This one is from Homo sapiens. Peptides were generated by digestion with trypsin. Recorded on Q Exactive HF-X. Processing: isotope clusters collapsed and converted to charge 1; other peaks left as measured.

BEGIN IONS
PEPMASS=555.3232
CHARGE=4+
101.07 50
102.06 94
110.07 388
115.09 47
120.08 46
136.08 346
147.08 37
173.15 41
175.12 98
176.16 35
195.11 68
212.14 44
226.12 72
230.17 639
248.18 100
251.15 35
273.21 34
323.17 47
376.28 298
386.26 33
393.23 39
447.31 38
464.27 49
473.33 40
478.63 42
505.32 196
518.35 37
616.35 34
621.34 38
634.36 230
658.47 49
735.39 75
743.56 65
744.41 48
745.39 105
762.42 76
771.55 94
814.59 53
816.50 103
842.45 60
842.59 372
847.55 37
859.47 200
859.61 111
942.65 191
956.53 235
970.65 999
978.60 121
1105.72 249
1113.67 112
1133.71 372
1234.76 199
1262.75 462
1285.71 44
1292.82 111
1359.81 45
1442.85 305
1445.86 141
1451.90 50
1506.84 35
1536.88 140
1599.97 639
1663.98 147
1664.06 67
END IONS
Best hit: [TMT6plex]-AK[TMT6plex]LAQYEPPQEEK[TMT6plex]
Conf.: firm
Other contenders: nothing close
PTMs: a TMT 6/10/11-plex tag on the N-terminus, a TMT 6/10/11-plex tag on K2 and a TMT 6/10/11-plex tag on K13; Formula: C92[13C]12H167N20[15N]3O29; Monoisotopic mass: 2217.2614 Da; Explained intensity: 64%; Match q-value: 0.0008; Observed mass: 2217.264 Da; Order taken from the database: A1-K2
Fragment annotation:
* 970.65 = b(5)
* 230.17 = tag ion
* 1262.75 = b(7)
* 1133.71 = b(6)
* 842.59 = b(4)
* 136.08 = immonium Y
* 376.28 = y(1)
* 1105.72 = a(6)
* 956.53 = y(6)
* 634.36 = y(3)
* 859.47 = y(5)
* 1234.76 = a(7)
* 505.32 = y(2)
* 942.65 = a(5)
* 745.39 = y(4)-NH3
* 102.06 = immonium E
* 771.55 = b(3)
* 762.42 = y(4)
* 226.12 = PQ internal
* 195.11 = PP internal
* 743.56 = a(3)
* 842.45 = y(5)-NH3
* 814.59 = a(4)
* 101.07 = immonium Q
* 658.47 = b(2)
* 744.41 = y(4)-H2O
* 323.17 = PPQ internal
* 1359.81 = b(8)
* 273.21 = a(1)
* 616.35 = y(3)-H2O